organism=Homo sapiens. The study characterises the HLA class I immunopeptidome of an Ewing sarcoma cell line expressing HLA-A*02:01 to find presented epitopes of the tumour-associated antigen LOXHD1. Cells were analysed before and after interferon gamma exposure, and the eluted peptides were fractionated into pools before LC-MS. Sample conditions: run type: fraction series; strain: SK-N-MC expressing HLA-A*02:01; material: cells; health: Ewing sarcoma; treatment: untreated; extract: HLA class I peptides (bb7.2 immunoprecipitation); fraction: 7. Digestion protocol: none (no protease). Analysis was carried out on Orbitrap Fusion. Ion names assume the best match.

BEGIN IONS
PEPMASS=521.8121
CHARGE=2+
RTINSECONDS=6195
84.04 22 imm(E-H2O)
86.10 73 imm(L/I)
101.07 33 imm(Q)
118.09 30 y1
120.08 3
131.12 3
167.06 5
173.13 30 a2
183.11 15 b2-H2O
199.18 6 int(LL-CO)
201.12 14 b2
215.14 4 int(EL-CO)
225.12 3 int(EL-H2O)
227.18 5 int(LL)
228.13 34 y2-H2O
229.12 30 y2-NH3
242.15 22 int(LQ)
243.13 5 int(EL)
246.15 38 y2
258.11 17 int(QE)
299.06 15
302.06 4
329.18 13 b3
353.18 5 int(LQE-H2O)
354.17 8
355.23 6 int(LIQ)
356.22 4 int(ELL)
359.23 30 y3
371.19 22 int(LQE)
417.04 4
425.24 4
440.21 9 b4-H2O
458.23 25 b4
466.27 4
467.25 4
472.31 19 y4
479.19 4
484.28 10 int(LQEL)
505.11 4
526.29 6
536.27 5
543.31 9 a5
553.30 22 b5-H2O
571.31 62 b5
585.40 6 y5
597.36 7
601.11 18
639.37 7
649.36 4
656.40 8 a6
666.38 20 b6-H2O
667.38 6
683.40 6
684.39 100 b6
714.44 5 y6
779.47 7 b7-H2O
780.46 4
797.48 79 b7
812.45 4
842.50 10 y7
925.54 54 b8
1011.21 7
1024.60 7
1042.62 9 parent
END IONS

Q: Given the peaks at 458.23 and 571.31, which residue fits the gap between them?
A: The step is 113.08; leucine or isoleucine (L/I) has residue mass 113.08 and matches it.

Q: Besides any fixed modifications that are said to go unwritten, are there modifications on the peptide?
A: The answer is no.

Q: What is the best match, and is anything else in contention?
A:
#1 SLQELLIQV | high, 99%

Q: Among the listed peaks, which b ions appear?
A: b2, b3, b4, b5, b6, b7 and b8.

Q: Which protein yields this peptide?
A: Pecanex-like protein 4 (PCNX4, Q63HM2), residues 1098 to 1106.

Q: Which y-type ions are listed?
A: y1, y2, y3, y4, y5, y6 and y7.

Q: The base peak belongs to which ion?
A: m/z 684.39 is identified as b6, representing the first 6 residues (SLQELL), charge 1+.